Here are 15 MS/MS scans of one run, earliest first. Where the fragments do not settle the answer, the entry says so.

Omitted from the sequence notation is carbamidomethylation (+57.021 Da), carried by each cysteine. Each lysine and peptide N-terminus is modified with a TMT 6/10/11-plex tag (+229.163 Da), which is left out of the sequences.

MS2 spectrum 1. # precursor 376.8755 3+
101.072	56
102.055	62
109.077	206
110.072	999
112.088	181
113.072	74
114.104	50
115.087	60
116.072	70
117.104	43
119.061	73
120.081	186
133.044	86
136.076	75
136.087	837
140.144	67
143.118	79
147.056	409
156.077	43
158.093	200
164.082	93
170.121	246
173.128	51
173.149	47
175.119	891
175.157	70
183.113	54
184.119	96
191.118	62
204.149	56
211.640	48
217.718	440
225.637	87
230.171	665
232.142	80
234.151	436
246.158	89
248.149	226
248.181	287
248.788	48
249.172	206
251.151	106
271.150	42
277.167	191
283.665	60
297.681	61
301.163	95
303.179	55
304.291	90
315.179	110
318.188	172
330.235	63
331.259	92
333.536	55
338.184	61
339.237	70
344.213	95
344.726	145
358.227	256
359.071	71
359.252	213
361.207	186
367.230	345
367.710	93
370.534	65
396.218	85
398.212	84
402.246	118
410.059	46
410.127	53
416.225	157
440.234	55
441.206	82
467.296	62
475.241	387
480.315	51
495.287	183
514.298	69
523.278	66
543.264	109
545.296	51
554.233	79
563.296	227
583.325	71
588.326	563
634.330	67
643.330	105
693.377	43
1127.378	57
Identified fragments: no ion series assigned
Putative IDs: not identified

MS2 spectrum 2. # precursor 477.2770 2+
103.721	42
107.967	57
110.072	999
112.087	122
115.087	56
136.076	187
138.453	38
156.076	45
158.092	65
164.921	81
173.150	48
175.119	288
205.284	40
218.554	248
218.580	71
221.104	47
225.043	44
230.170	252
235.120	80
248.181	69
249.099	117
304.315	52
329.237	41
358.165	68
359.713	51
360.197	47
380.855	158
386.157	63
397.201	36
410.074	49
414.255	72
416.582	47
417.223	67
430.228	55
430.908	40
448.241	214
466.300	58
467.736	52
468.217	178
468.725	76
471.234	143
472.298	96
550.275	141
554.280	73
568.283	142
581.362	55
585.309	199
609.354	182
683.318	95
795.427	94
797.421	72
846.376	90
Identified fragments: no ion series assigned
Putative IDs: unidentified

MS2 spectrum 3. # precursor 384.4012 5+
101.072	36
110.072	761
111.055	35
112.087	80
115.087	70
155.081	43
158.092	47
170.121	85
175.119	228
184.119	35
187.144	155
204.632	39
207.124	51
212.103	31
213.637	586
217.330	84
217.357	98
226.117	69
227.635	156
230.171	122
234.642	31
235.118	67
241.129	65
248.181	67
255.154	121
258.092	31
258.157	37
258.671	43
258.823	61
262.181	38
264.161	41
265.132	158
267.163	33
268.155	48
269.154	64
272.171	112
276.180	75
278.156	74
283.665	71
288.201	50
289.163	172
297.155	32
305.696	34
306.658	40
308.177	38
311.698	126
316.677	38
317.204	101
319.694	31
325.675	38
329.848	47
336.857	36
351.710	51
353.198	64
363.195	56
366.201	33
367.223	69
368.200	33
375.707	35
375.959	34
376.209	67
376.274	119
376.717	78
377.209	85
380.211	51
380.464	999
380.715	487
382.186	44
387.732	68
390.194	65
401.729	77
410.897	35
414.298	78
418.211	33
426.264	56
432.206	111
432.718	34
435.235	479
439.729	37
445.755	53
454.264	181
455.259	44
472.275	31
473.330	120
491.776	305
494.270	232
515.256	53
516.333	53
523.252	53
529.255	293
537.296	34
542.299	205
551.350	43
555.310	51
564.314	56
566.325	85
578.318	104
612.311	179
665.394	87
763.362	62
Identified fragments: 101.07 is Imm-Q, 110.07 is Imm-H, 112.09 is Imm-R-NH3, 158.09 is y1-NH3+, 175.12 is y1+, 184.12 is b1++, 212.10 is int. GGP, 226.12 is int. GPA, 230.17 is cleaved tag, 265.13 is y4++, 268.16 is b5+++, 272.17 is y2+, 283.67 is b3++, 329.85 is b8+++, 367.22 is b1+, 382.19 is y6++, 401.73 is b5++, 432.21 is y3+, 494.27 is b8++, 523.25 is y10++, 529.26 is y4+, 566.33 is b3+, 578.32 is b10++, 665.39 is b4+, 763.36 is y6+
Putative IDs:
* HAQVHAGGPAPHPCPR (confidence 90%)
Modifications: only the fixed ones | Calculated monoisotopic mass: 1916.9743 Da

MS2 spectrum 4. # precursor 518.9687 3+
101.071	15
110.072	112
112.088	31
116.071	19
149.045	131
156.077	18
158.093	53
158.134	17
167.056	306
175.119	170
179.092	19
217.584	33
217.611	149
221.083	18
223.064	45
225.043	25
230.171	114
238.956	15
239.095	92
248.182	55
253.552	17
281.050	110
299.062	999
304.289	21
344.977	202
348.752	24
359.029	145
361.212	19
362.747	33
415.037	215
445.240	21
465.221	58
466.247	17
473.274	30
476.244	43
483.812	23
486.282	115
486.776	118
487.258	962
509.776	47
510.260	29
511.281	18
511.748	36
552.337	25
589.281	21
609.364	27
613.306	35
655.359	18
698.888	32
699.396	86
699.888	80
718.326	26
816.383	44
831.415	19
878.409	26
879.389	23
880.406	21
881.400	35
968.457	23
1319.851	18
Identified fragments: 110.07 is Imm-H, 112.09 is Imm-R-NH3, 158.09 is y1-NH3+, 175.12 is y1+, 230.17 is cleaved tag, 362.75 is b2++, 483.81 is b4++, 552.34 is b5++, 589.28 is y4+, 609.36 is b6++, 718.33 is y5+, 831.42 is y6+, 968.46 is y7+
Putative IDs:
* KHLEHNYR (confidence 90%)
Modifications: only the fixed ones | Calculated monoisotopic mass: 1553.8832 Da

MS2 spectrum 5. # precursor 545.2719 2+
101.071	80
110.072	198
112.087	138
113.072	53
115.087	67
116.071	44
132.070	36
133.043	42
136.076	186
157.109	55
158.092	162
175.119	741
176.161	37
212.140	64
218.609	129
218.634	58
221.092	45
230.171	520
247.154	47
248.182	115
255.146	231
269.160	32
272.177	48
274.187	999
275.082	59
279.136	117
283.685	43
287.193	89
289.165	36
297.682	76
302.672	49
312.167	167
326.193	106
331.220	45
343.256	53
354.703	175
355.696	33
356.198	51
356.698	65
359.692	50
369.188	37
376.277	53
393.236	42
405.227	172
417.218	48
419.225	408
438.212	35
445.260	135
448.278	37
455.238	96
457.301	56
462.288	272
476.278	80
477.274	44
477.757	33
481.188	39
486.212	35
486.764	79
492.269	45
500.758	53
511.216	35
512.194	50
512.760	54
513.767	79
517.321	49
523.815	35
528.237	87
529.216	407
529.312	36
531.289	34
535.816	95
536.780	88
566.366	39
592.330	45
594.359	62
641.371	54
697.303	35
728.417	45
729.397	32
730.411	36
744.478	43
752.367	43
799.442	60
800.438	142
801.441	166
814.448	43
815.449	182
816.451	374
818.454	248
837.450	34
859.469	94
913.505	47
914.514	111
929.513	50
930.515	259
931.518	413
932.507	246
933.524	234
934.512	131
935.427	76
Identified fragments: no ion series assigned
Putative IDs: no reliable match

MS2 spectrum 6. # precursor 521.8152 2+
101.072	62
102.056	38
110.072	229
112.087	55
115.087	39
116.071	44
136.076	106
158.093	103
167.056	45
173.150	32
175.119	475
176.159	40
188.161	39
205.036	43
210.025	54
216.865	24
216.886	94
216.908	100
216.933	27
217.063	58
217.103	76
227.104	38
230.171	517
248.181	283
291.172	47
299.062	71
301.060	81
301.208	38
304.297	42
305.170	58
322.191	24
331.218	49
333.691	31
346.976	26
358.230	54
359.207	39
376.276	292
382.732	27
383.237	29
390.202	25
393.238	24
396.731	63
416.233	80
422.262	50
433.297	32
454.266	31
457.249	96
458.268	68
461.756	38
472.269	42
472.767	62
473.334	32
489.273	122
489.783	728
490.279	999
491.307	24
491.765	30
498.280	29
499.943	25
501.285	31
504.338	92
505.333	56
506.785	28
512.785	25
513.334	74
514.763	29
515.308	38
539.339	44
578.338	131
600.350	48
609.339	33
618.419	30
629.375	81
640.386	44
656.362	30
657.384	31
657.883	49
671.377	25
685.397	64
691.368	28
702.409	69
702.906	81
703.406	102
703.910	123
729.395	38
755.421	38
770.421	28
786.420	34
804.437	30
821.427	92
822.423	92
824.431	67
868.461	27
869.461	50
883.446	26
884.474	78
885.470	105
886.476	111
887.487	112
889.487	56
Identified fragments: no ion series assigned
Putative IDs: no reliable match

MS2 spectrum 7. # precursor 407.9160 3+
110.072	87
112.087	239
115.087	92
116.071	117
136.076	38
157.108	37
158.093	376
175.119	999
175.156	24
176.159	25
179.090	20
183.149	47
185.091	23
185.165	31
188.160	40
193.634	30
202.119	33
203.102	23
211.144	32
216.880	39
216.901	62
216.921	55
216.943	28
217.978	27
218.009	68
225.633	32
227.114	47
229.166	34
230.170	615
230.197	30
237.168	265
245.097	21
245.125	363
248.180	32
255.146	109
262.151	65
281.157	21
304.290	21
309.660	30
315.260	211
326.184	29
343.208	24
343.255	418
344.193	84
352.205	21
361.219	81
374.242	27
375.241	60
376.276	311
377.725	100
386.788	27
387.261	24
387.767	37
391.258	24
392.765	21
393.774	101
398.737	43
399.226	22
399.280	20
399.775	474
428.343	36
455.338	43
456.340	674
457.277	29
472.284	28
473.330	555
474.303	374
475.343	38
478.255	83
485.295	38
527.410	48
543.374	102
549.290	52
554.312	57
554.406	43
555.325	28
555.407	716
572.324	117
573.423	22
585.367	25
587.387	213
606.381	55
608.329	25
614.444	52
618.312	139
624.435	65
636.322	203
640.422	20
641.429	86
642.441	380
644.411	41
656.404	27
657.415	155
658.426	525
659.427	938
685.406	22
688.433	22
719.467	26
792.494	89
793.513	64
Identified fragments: 230.17 is cleaved tag, 237.17 is y2++, 376.28 is y1+, 473.33 is y2+, 478.26 is b2+, 485.30 is b3-CH4SO+, 549.29 is b3+, 572.32 is b4-CH4SO+, 608.33 is a4+, 618.31 is b4-H2O+, 636.32 is b4+, 685.41 is b5-CH4SO+
Putative IDs:
* M(+15.99)TASLPK (confidence 90%)
Modifications: oxidation on M1 | Calculated monoisotopic mass: 1220.7204 Da

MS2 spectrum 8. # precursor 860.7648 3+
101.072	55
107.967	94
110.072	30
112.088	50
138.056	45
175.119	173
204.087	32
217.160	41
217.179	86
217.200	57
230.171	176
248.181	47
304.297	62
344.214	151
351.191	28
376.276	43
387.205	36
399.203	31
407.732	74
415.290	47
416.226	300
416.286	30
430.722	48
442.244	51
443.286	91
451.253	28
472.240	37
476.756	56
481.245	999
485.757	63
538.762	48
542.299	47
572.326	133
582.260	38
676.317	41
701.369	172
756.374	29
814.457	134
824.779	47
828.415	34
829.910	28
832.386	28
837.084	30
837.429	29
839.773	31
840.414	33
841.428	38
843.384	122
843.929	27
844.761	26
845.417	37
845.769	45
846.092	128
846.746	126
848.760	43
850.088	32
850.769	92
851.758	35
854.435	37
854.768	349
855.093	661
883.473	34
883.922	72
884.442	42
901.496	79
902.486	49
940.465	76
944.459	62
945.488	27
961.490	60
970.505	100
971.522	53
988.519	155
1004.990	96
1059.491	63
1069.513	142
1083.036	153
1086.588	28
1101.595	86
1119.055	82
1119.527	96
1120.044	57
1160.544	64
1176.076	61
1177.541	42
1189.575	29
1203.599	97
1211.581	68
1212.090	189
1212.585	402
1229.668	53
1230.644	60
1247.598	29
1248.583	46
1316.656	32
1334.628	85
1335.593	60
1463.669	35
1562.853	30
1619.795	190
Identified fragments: 101.07 is Imm-Q, 112.09 is Imm-R-NH3, 175.12 is y1+, 230.17 is cleaved tag, 344.21 is b1+, 387.21 is y7++, 399.20 is y4-NH3+, 415.29 is a2+, 416.23 is y4+, 430.72 is y8++, 443.29 is b2+, 472.24 is y9-H2O++, 481.25 is y9++, 538.76 is y10++, 572.33 is b3+, 676.32 is y13++, 701.37 is b4+, 756.37 is y7-NH3+, 814.46 is b5+, 840.41 is y16++, 854.77 is precursor-H2O+++, 855.09 is precursor-NH3+++, 883.47 is b6-H2O+, 883.92 is y17++, 884.44 is b6-NH3+, 901.50 is b6+, 940.47 is y18++, 944.46 is y9-NH3+, 961.49 is y9+, 970.51 is b7-H2O+, 988.52 is b7+, 1004.99 is y19++, 1059.49 is y10-NH3+, 1069.51 is y20++, 1083.04 is b18++, 1101.60 is b8+, 1119.06 is y21++, 1160.54 is y11-NH3+, 1177.54 is y11+, 1203.60 is b21++, 1229.67 is b9+, 1619.80 is b13+
Putative IDs:
* NVEELSSLQSSTDTSSNRPGSR (confidence 99%)
Modifications: only the fixed ones | Calculated monoisotopic mass: 2579.2626 Da

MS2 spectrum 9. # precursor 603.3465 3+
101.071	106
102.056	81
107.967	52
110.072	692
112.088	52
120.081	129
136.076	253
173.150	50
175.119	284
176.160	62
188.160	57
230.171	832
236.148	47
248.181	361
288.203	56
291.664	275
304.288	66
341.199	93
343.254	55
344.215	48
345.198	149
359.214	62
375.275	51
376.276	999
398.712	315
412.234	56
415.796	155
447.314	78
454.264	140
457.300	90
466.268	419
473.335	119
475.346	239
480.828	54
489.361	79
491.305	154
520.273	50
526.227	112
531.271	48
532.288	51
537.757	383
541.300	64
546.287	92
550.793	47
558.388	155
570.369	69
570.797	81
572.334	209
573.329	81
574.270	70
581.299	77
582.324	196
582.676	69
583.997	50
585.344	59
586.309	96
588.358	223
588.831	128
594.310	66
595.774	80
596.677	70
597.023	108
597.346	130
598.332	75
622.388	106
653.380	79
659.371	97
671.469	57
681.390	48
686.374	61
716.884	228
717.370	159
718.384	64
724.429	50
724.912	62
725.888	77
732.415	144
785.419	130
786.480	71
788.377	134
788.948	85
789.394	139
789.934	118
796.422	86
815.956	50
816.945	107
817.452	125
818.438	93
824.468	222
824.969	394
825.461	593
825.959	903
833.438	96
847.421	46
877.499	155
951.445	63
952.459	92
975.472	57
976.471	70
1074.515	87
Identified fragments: 230.17 is cleaved tag, 345.20 is b1+, 376.28 is y1+, 466.27 is b4++, 491.31 is y2+, 546.29 is b5++, 594.31 is b6-NH3++, 597.35 is precursor-H2O+++, 659.37 is b7++, 716.88 is b8++, 732.42 is y8++, 877.50 is y5+, 1074.52 is b5-NH3+
Putative IDs:
* DNKDCLIDK (confidence 45%)
* other (confidence 55%)

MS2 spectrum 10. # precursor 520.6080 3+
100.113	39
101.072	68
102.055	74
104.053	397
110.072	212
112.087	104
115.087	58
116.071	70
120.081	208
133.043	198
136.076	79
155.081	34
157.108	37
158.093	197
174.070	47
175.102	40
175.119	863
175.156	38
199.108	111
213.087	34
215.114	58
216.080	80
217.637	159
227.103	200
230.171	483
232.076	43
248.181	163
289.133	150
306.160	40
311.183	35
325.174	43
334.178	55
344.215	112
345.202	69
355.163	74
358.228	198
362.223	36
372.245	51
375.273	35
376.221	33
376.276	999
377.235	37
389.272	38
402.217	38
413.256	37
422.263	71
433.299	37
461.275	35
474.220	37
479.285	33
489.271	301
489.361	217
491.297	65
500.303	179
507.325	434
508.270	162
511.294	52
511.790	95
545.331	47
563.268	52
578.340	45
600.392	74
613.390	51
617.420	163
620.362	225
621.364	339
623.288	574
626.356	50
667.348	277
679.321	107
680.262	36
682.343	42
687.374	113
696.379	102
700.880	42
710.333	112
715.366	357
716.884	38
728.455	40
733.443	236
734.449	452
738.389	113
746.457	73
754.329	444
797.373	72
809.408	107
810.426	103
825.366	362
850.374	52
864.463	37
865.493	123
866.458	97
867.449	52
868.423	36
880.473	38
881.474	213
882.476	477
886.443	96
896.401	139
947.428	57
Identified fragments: 101.07 is Imm-Q, 102.06 is Imm-E, 112.09 is Imm-R-NH3, 133.04 is Imm-C(cam), 157.11 is y1-H2O+, 158.09 is y1-NH3+, 175.12 is y1+, 230.17 is cleaved tag, 372.25 is b2+, 474.22 is y8++, 500.30 is b3+, 613.39 is b4+, 680.26 is y5+, 850.37 is y7+, 947.43 is y8+
Putative IDs:
* AAQLPGLCETDR (confidence 90%)
Modifications: only the fixed ones | Calculated monoisotopic mass: 1558.7976 Da

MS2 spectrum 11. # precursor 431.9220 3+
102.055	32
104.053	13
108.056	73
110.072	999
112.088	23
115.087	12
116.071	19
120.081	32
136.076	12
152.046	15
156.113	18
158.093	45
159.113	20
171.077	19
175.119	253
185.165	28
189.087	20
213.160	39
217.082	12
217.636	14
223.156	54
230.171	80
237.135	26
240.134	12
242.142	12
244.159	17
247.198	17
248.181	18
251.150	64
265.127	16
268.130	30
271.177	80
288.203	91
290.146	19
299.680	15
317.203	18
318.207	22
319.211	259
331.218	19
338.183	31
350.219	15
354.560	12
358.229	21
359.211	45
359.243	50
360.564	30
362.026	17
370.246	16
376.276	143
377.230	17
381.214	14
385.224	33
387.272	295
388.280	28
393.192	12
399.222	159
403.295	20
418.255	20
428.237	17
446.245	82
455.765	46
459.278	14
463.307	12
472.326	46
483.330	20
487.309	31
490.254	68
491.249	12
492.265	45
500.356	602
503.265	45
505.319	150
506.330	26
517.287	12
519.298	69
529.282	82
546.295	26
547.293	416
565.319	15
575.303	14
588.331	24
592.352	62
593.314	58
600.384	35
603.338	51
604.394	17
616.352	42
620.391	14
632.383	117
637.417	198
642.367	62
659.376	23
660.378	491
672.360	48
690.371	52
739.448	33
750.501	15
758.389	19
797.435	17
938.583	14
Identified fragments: 102.06 is Imm-E, 104.05 is Imm-M, 230.17 is cleaved tag, 244.16 is y2-H2O++, 331.22 is a1+, 359.21 is b1+, 376.28 is y1+, 487.31 is y2-H2O+, 490.25 is b2+, 505.32 is y2+, 603.34 is b3+, 672.36 is b4-H2O+, 690.37 is b4+
Putative IDs:
* EMLSVEK (confidence 90%)
Modifications: only the fixed ones | Calculated monoisotopic mass: 1292.7416 Da

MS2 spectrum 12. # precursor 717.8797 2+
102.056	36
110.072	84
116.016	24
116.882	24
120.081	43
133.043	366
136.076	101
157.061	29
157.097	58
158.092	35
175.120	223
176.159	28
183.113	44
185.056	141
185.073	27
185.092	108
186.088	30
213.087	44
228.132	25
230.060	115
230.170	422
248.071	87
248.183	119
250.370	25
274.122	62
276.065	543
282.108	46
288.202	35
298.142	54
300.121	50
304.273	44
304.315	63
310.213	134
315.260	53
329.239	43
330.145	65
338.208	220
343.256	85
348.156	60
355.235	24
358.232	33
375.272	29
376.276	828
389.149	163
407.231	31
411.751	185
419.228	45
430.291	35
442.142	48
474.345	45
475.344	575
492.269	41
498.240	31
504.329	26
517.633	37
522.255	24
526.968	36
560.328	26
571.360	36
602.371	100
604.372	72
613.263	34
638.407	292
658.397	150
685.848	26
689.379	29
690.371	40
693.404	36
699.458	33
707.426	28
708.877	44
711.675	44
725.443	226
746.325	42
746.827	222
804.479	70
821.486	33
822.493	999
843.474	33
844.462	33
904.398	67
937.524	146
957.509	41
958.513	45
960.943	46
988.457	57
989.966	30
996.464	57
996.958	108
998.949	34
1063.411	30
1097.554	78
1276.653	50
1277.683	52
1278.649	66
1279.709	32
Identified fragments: no ion series assigned
Putative IDs: not identified

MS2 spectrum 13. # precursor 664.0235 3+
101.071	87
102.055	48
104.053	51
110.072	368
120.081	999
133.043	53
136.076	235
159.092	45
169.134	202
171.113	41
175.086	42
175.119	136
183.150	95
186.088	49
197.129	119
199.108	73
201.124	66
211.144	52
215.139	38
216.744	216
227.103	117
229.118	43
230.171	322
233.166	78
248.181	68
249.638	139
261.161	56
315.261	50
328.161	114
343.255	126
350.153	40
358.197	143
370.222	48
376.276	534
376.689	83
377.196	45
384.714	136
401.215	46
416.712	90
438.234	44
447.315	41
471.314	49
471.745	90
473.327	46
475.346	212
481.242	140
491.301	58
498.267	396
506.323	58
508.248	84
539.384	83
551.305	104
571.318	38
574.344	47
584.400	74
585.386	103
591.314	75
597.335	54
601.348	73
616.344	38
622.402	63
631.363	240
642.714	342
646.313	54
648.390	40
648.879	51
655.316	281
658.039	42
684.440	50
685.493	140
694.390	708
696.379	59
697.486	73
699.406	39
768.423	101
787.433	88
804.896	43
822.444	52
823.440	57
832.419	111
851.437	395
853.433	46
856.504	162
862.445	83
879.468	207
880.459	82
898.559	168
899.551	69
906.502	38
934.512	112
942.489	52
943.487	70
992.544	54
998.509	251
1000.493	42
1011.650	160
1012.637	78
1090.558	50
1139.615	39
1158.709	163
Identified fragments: 101.07 is Imm-Q, 102.06 is Imm-E, 104.05 is Imm-M, 120.08 is Imm-F, 175.12 is y1+, 230.17 is cleaved tag, 249.64 is y4++, 401.22 is y3+, 481.24 is y4-NH3+, 498.27 is y4+, 508.25 is b2+, 591.31 is b3-CH4SO+, 597.34 is y5+, 655.32 is b3+, 694.39 is y6+, 822.44 is y7+, 823.44 is a5+, 851.44 is b5+, 862.45 is y8-NH3+, 879.47 is y8+, 934.51 is b6-CH4SO+, 992.54 is y9+, 998.51 is b6+, 1139.62 is y10+
Putative IDs:
* MM(+15.99)FPVFLGQPVPPER (confidence 50%)
* M(+15.99)MFPVFLGQPVPPER (confidence 45%)
Positional isomers that this scan does not fully resolve.

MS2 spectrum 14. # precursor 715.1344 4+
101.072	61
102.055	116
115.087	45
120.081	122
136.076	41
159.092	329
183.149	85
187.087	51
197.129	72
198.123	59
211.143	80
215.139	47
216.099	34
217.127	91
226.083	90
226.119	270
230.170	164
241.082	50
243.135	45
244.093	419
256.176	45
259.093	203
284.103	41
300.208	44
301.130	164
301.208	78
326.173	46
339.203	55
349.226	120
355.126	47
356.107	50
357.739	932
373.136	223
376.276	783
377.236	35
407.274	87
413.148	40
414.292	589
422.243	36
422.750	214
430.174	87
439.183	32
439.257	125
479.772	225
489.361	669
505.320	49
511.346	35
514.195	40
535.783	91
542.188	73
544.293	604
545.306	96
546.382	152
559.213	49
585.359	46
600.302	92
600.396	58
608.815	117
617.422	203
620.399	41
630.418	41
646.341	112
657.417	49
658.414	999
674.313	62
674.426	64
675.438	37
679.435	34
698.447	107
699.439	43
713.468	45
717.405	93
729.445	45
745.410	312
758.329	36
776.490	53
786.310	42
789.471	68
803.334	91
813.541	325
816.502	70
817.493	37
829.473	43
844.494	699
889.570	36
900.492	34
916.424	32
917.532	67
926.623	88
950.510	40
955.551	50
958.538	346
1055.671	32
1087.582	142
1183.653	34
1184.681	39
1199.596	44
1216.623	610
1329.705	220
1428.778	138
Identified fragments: 101.07 is Imm-Q, 120.08 is Imm-F, 230.17 is cleaved tag, 376.28 is y1+, 377.24 is b1+, 489.36 is y2+, 546.38 is y3+, 646.34 is b4+, 657.42 is y4-NH3+, 745.41 is b5+, 789.47 is y5+, 900.49 is y6-NH3+, 917.53 is y6+, 955.55 is b7+, 1183.65 is b9+
Putative IDs:
* FPDGVPLLDPIDDM(+15.99)GIQDQGLK (confidence 90%)
Modifications: oxidation on M14 | Calculated monoisotopic mass: 2856.4985 Da
Another precursor seems to contribute: ALPFWNEEIVPQIK, 3+, precursor 714.75. Ions: 414.29 is b2+, 511.35 is b3+, 617.42 is y3+, 658.41 is b4+, 813.54 is y5+, 844.49 is b5+, 926.62 is y6+, 958.54 is b6+, 1055.67 is y7+, 1087.58 is b7+, 1216.62 is b8+, 1329.71 is b9+, 1428.78 is b10+

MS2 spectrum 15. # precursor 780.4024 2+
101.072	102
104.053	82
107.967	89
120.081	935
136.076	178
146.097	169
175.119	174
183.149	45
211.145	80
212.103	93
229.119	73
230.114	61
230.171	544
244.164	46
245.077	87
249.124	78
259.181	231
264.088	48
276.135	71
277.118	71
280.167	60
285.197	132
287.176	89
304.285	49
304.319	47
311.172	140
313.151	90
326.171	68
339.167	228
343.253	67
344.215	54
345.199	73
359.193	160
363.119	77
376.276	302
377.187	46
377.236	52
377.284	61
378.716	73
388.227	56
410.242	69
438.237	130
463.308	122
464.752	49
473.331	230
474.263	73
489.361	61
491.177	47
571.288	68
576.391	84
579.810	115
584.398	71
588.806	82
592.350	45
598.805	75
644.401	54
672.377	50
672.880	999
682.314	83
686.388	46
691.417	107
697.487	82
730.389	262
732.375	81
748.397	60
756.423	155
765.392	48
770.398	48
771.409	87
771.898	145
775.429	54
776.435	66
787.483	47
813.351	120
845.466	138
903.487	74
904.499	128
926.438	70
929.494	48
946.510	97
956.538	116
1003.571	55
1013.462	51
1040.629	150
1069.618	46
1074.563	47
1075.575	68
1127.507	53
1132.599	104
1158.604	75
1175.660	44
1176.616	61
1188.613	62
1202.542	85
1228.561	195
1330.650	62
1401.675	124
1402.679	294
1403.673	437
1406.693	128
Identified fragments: no ion series assigned
Putative IDs: no peptide assigned

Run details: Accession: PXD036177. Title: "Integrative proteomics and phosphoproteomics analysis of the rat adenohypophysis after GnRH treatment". Taxonomy: Rattus norvegicus. For digestion, trypsin was used. Which instrument and fragmentation? Q Exactive HF and HCD.